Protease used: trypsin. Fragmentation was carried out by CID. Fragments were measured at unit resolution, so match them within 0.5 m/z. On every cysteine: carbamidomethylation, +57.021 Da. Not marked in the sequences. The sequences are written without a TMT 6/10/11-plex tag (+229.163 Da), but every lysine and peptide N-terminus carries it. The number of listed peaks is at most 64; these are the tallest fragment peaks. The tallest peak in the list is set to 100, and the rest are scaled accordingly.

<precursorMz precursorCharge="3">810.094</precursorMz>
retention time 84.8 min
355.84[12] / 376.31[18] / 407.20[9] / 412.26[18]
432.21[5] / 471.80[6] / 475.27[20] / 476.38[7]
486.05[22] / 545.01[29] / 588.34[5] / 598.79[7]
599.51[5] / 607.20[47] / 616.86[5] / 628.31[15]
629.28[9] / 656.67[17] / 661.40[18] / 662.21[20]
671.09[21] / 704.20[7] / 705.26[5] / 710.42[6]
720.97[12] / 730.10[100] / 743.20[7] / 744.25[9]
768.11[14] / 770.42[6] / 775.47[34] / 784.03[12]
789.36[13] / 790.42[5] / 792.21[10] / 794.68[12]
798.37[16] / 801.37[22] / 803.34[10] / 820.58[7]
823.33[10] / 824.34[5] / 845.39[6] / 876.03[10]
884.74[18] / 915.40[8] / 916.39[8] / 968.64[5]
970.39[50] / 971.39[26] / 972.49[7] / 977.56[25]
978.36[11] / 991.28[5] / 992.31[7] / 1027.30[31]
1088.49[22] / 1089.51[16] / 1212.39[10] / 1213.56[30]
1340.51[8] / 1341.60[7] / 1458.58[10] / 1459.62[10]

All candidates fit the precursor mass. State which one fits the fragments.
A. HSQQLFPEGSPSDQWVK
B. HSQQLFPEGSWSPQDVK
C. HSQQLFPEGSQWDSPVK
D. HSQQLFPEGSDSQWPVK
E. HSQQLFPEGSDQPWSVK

(A)

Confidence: confident
Assigned peaks: 730.10 [y(11)^2+] | 970.39 [b(6)] | 1027.30 [b(16)^2+] | 545.01 [y(7)^2+] | 971.39 [b(6) 13C] | 977.56 [b(15)^2+] | 1088.49 [y(7)] | 671.09 [b(10)^2+] | 662.21 [b(10)-NH3^2+ or b(10)-H2O^2+] | 475.27 [y(2)] | 661.40 [y(3)] | 884.74 [b(14)^2+] | 376.31 [y(1)] | 412.26 [b(5)^2+] | 1089.51 [y(7) 13C] | 789.36 [y(4)] | 355.84 [b(4)^2+] | 720.97 [y(11)-H2O^2+] | 1459.62 [y(11) 13C] | 823.33 [b(5)] | 1458.58 [y(11)] | 803.34 [y(12)^2+] | 1340.51 [b(10)] | 476.38 [y(2) 13C] | 598.79 [b(8)^2+] | 820.58 [b(13)^2+] | 1341.60 [b(10) 13C] | 790.42 [y(4) 13C] | 824.34 [b(5) 13C] | 588.34 [y(8)^2+] | 616.86 [y(9)^2+]